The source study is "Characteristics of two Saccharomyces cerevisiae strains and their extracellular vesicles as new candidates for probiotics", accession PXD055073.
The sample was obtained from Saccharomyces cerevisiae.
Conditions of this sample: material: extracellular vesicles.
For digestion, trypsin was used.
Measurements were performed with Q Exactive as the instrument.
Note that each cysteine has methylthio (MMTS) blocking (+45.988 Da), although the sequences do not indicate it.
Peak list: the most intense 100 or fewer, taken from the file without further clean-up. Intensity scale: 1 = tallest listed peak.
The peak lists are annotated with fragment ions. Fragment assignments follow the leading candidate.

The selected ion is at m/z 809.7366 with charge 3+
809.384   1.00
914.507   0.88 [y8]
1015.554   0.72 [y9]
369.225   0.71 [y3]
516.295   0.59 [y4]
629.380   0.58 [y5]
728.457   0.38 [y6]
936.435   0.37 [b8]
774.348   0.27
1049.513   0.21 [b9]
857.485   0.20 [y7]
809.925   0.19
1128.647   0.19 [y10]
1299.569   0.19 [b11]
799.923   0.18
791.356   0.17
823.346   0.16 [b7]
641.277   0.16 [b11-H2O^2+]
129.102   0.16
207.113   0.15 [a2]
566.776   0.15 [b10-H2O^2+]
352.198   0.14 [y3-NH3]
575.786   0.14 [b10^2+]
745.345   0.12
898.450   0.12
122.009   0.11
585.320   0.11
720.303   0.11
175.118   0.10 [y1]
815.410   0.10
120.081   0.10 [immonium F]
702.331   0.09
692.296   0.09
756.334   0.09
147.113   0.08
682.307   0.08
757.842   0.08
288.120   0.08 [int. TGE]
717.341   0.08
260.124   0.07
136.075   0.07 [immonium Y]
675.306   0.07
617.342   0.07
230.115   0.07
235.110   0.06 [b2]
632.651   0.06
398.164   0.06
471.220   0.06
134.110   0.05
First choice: AYTEKDDLITCLTGEVIFPPR
Assignment confidence: 0.99
Lower-ranked matches: none
Chemical formula: C108H171N25O34S2
Theoretical neutral mass: 2426.1862 Da
Matched intensity: 63%
Bond coverage: 14 of 20
Protein match: Phosphatidylglycerol/phosphatidylinositol transfer protein (NPC2, Q12408)
Taxon: Saccharomyces cerevisiae
Observed mass: 2426.188 Da
Order not shown by the fragments: A1-Y2, T3-D7